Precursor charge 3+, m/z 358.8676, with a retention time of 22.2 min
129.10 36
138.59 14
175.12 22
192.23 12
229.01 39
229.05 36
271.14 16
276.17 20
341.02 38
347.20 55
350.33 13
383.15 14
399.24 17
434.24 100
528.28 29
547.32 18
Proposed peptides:
#1 KNGVELSATR	99%
Chemical formula: C44H79N15O16
Calculated mass: 1073.5829 Da
Precursor mass error: -1.8 ppm
Bond coverage: 6 of 9
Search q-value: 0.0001
Source protein: Neuroplastin (NPTN, Q9Y639)
Residues: 186-195
Taxon: Homo sapiens
Measured neutral mass: 1073.581 Da
Residues whose order the peaks leave open: K1-V4
Peak labels:
138.59: y2++
175.12: y1
276.17: y2
347.20: y3
399.24: b4
434.24: y4
528.28: b5
547.32: y5

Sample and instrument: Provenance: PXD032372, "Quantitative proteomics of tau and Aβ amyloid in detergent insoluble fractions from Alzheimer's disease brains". The sample is from Homo sapiens. Sample conditions: material: frontal cortex; clinical group: Alzheimer's disease. Digest: Lys-N. MS/MS on Orbitrap Eclipse, fragmentation by HCD.